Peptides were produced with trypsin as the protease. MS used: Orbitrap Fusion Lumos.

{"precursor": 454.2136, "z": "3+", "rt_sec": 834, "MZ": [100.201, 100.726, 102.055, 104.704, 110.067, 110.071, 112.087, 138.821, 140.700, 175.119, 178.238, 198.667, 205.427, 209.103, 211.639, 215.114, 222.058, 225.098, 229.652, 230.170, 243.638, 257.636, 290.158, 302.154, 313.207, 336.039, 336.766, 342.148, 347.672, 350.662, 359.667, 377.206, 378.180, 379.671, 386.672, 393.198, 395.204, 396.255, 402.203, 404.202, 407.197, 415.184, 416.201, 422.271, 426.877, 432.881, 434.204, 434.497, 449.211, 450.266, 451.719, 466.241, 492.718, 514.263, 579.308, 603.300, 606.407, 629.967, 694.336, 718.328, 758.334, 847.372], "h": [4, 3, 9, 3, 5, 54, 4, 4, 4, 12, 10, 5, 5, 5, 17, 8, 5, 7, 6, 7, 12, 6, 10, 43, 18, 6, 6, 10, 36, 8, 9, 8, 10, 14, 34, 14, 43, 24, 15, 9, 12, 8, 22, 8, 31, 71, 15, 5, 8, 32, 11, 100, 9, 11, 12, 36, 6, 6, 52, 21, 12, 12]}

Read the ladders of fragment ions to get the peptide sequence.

A neutral mass of 1359.619 Da follows from the precursor at m/z 454.2136 with charge 3+.

y ions read from the C-terminal end; the starting point is water plus a proton (19.018):
y1 175.119: +156.101 = R
y3 395.204: +220.085 = possibly G + Y
y4 466.241: +71.037 = A
y5 603.300: +137.059 = H
y6 718.328: +115.028 = D
y7 847.372: +129.044 = E
End of the y ladder to MH+: 513.25 = possibly H + M(+15.99), after taking off the terminal +229.16

b series from the N-terminal end, starting value H+ (1.007):
b1 377.206: +376.199 = M(+15.99) with the terminal +229.16
b2 514.263: +137.057 = H
b4 758.334: +244.071 = possibly D + E, or M(+15.99) + P

Combined: (+229.16)-M(+15.99)HEDHA[220.085 Da]R. These steps give only the mass of each gap.

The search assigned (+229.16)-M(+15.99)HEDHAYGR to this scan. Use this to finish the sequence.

220.085: YG, 220.085 by calculation
Peptide mass: 1359.619 Da (calculated).

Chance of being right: 99%
Labelled peaks: 175.12 (y1+), 395.20 (y3+), 466.24 (y4+), 603.30 (y5+), 302.15 (y5++), 718.33 (y6+), 359.67 (y6++), 847.37 (y7+), 492.72 (y8++), 377.21 (b1+), 514.26 (b2+), 257.64 (b2++), 758.33 (b4+), 379.67 (b4++), 215.11 (y2-NH3+), 378.18 (y3-NH3+), 449.21 (y4-NH3+), 350.66 (y6-H2O++), 415.18 (y7-H2O++), 450.27 (b2-CH4SO+), 579.31 (b3-CH4SO+), 694.34 (b4-CH4SO+), 432.88 (precursor-CH4SO+++), 209.10 (int(HA)), 102.06 (imm E), 110.07 (imm H), 112.09 (imm R-NH3), 230.17 (intact tag)